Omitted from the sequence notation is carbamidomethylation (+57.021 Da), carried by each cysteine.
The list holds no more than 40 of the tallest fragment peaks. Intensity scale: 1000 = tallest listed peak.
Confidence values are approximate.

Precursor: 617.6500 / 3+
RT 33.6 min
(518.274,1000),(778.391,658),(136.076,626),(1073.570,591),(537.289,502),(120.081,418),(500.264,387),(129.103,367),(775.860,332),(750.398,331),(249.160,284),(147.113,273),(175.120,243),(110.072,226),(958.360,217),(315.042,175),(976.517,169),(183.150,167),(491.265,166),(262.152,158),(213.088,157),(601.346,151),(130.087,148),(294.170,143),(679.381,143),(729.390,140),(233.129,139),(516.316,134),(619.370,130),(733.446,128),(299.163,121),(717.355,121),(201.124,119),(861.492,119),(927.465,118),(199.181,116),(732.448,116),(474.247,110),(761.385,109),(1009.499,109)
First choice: RYPTPYPDELKNMVK [0.90]
Modifications: none | Molecular formula: C84H131N21O24S | Calculated mass: 1849.9397 Da | Error: -6.2 ppm | Cleavages seen: 7 of 14 | Measured neutral mass: 1849.928 Da | Stretches of unproven order: R1-T4, P5-Y6, L10-K11, N12-V14
Interpreted peaks: 129.103 y(1)-H2O | 130.087 y(1)-NH3 | 136.076 imm Y | 147.113 y(1) | 213.088 PD internal | 299.163 b(5)-H2O^2+ | 491.265 y(4) | 500.264 b(4)-H2O | 518.274 b(4) | 537.289 y(9)^2+ | 732.448 y(6) | 750.398 a(6) | 778.391 b(6) | 861.492 y(7) | 976.517 y(8) | 1073.570 y(9)

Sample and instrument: The sample derives from Homo sapiens. enzyme=trypsin. Fragmentation = HCD.